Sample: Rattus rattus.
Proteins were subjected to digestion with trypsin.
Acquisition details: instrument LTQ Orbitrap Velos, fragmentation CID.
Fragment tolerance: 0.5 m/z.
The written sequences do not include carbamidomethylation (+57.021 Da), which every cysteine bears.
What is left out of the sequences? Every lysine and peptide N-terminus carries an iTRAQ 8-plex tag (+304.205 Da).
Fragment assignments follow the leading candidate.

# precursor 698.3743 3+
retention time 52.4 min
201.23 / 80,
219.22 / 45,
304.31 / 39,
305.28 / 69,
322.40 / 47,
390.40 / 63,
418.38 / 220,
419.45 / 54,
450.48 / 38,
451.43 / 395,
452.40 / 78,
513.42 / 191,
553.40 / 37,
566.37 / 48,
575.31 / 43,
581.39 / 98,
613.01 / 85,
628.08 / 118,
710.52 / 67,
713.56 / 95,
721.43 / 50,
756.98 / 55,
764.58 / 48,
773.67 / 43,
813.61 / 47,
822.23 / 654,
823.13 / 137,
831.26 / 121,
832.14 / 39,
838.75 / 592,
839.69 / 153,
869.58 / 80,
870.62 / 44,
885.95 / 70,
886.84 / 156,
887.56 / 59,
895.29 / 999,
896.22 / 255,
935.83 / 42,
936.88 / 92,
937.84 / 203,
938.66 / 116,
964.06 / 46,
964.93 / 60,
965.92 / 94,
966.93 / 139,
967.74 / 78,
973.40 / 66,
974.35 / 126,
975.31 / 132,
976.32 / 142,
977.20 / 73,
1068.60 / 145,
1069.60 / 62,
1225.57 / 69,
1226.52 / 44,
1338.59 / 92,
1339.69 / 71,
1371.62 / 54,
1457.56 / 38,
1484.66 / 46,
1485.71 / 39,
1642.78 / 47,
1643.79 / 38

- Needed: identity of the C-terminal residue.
  Lysine [K].

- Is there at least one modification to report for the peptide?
  Modifications to report: none.

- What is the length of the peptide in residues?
  12 residues in total.

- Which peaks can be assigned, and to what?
  y(1) +K	451.43
y(2) +D	566.37
y(3) +F	713.56
y(5) +GV	869.58
y(6)++ +R	513.42
y(8)++ +ND	628.08
y(10)++ +EE	756.98
y(11)++ +Y	838.75
b(1) +I	418.38
b(2) +Y	581.39
b(3) +E	710.52
b(6) +END	1068.60
b(7)++ +R	613.01
b(10)++ +GVF	764.58
b(11) +D	1642.78
b(11)++	822.23
a(1)	390.40
a(2)	553.40
b(1) isotope	419.45
y(1) isotope	452.40
y(5) isotope	870.62
b(6) isotope	1069.60
b(11) isotope	1643.79

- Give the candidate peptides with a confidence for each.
  * IYEENDRGVFDK: 0.99